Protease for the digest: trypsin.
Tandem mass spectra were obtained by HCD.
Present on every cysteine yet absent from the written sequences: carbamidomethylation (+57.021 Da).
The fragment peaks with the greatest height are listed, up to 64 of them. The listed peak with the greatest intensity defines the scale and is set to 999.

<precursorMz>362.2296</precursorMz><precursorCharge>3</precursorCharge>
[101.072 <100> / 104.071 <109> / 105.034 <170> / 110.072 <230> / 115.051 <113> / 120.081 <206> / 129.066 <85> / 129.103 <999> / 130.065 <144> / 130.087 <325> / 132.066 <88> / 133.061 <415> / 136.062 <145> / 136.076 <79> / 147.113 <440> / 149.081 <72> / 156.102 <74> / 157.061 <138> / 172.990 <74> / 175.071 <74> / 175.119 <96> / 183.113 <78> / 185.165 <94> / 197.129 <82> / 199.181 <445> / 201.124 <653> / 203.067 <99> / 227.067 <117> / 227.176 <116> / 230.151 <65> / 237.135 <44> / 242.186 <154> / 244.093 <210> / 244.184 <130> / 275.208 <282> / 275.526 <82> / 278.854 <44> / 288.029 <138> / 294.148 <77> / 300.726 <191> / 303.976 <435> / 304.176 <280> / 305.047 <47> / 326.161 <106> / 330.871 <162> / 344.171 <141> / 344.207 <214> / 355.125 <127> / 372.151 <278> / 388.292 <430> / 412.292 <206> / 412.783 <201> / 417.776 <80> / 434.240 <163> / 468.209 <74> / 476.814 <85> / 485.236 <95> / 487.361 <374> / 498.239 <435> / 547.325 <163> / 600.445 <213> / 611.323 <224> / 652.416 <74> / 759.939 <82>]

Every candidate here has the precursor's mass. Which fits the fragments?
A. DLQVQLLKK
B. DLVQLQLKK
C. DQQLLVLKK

C, peptide DQQLLVLKK. Matched b and y ions stand at 3 for A, 3 for B and 10 for C.

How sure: 0.99
Fragment annotation:
147.113,y1
275.208,y2
388.292,y3
487.361,y4
244.184,y4 2+
600.445,y5
300.726,y5 2+
244.093,b2
372.151,b3
485.236,b4
129.103,y1-H2O
130.087,y1-NH3
412.783,y7-NH3 2+
476.814,y8-NH3 2+
227.067,b2-NH3
355.125,b3-NH3
468.209,b4-NH3
101.072,immonium Q